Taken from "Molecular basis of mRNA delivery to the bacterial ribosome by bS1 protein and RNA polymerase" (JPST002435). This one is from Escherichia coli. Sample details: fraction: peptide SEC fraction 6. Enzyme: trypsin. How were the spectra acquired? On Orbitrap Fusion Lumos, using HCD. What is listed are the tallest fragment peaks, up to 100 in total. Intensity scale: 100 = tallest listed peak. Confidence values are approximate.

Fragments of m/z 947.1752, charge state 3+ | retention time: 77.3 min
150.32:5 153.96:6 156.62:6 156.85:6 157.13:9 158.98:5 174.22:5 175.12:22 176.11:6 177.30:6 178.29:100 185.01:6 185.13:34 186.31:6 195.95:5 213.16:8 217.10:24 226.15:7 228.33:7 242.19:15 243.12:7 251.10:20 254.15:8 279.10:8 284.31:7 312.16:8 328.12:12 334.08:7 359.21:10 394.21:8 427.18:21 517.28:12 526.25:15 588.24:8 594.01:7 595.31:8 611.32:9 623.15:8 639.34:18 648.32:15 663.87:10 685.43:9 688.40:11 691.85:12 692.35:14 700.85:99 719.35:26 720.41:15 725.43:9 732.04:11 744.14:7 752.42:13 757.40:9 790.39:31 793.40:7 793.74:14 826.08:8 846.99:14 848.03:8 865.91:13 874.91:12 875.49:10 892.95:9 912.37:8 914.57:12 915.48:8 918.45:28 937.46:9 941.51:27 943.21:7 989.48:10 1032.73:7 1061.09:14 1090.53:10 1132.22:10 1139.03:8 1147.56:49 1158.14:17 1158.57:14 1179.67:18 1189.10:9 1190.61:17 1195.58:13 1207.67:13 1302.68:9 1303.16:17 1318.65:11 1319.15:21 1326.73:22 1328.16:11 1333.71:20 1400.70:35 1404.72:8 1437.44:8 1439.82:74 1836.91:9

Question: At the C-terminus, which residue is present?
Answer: R = arginine.

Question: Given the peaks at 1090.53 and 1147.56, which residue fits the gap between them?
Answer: Observed difference: 57.03. Matching residue: glycine (G). Residue mass: 57.02.

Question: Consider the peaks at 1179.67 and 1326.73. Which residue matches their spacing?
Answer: gap=147.06; residue=phenylalanine (F); residue mass=147.07

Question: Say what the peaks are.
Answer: 157.13 [LA-CO internal], 175.12 [y1], 185.13 [LA internal], 213.16 [VL internal], 242.19 [KL internal], 254.15 [PGV internal], 312.16 [PDV internal], 328.12 [b3], 427.18 [b4], 517.28 [y4], 526.25 [b5], 639.34 [b6], 648.32 [y5], 663.87 [b12^2], 691.85 [y14-H2O^2], 692.35 [y14-H2O^2 iso1], 700.85 [y14^2], 719.35 [y6], 720.41 [b13^2], 752.42 [b7], 757.40 [y15^2], 790.39 [y7], 846.99 [b16^2], 875.49 [b17^2], 918.45 [y8], 941.51 [p-NH3^3], 989.48 [y9], 1061.09 [b21^2], 1090.53 [y10], 1147.56 [y11], 1179.67 [b11], 1326.73 [b12], 1400.70 [y14], 1439.82 [b13]

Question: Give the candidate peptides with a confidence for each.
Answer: DPDVVLLADKLFLPGVGTAQAAMDQVR, secure

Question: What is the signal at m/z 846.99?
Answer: m/z 846.99 represents b16^2, namely the first 16 residues (DPDVVLLADKLFLPGV), charge 2+.

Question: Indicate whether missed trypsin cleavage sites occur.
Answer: 1 left uncut: after K10.

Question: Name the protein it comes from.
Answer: Imidazole glycerol phosphate synthase subunit HisH (hisH, P58237), residues 32 to 58.